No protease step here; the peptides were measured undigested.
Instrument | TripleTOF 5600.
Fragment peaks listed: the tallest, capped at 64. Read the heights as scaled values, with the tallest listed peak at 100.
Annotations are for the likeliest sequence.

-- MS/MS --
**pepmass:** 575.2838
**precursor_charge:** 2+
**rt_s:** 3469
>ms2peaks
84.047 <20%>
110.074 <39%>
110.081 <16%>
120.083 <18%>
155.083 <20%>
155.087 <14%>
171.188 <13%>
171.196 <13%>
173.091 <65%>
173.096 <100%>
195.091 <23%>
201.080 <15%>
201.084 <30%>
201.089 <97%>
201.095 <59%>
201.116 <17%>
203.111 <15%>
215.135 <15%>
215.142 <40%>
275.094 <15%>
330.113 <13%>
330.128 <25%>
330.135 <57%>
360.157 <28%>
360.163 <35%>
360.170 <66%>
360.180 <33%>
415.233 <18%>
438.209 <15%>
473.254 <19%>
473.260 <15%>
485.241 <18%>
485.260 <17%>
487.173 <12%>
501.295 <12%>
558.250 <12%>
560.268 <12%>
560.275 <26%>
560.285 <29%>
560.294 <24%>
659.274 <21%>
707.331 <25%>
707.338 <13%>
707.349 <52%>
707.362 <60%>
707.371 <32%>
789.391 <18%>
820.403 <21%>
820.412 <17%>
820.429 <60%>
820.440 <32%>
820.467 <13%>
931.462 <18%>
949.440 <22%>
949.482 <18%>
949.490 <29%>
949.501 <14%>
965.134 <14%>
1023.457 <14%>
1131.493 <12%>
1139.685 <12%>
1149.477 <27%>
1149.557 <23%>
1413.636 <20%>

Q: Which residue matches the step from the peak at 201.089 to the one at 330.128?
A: It works out to 129.039, which fits glutamate (E) (residue mass 129.043).

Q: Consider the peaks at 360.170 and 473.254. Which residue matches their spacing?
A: A gap of 113.084 fits leucine or isoleucine (L/I), residue mass 113.084.

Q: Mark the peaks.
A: {"360.170": "y3 +HGF", "473.254": "y4 +L", "560.285": "y5 +S", "707.349": "y6 +F", "820.440": "y7 +I", "949.482": "y8 +E", "201.089": "b2 +AE", "330.128": "b3 +E", "931.462": "y8-H2O", "173.091": "a2", "1149.557": "parent", "110.074": "imm(H)", "120.083": "imm(F)"}

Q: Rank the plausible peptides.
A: AEEIFSLHGF (99%)

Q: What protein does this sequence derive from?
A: Metal cation symporter ZIP8 (SLC39A8, Q9C0K1), residues 77 to 86.